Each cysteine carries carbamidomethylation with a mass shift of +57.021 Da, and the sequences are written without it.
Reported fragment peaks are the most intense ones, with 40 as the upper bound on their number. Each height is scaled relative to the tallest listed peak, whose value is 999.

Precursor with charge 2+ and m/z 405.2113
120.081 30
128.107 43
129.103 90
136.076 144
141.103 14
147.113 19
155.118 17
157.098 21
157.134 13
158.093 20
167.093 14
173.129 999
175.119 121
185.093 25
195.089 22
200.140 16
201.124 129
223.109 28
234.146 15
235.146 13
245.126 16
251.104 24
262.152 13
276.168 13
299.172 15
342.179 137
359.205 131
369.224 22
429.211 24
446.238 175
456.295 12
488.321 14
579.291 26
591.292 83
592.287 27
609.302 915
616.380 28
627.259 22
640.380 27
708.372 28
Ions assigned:
- immonium Y, 136.076
- internal-SP-28, 157.098
- y1-17, 158.093
- a2, 173.129
- y1, 175.119
- internal-SP, 185.093
- b2, 201.124
- internal-YS-28, 223.109
- y2-17, 245.126
- internal-YS, 251.104
- y2, 262.152
- y3-17, 342.179
- y3, 359.205
- y4-17, 429.211
- y4, 446.238
- y5-18, 591.292
- y5, 609.302
- y6, 708.372
Best hit: TVYSPSR (very strong, 99%)
Share of listed intensity explained: 86%; Bond coverage: 6 of 6; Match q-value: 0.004; Source protein: Histone-lysine N-methyltransferase SETD5 (SETD5, Q9C0A6); Species: Homo sapiens; Termini: one end was not made by the enzyme; Residues whose order the peaks leave open: none

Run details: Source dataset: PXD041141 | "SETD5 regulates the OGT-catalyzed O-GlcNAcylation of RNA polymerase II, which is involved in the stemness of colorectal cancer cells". Derived from Homo sapiens. Cleavage enzyme: trypsin. Spectra from Orbitrap Fusion Lumos, fragmentation method HCD.